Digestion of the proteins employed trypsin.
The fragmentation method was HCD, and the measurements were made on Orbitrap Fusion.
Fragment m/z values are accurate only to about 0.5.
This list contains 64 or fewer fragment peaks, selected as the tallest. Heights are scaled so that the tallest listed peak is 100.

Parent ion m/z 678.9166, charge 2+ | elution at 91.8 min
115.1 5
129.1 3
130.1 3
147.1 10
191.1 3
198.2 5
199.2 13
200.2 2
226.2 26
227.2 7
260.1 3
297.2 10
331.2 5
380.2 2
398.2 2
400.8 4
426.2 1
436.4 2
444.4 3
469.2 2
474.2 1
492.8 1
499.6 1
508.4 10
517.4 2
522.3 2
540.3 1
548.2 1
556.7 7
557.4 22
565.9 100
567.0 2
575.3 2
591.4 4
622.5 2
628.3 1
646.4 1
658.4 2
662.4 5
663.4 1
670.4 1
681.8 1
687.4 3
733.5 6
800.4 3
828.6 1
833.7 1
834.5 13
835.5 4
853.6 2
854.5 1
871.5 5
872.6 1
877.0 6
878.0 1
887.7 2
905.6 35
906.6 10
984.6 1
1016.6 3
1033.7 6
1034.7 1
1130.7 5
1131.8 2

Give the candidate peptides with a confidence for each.
ILPQATAAFLAIK
Chance of being right: 0.99

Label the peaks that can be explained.
129.1	y1-H2O+
147.1	y1+
199.2	a2+
227.2	b2+
260.1	y2+
331.2	y3+
444.4	y4+
508.4	y10-H2O++
517.4	y10++
565.9	y11++
591.4	y5+
622.5	y12++
662.4	y6+
663.4	y6+ 13C
733.5	y7+
834.5	y8+
835.5	y8+ 13C
905.6	y9+
906.6	y9+ 13C
1016.6	y10-NH3+
1033.7	y10+
1034.7	y10+ 13C
1130.7	y11+
1131.8	y11+ 13C

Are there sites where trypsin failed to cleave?
None present.

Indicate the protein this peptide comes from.
Acyl-CoA dehydrogenase C-terminal domain-containing protein (N4G62_05450, A0ABU5LP38, Sphingomonas sanguinis), residues 572 to 584 (not unique: other genes encoding it, 4).

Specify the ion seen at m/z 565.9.
For m/z 565.9, the assignment is y11++: the last 11 residues (PQATAAFLAIK), charge 2+.

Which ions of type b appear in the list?
b2.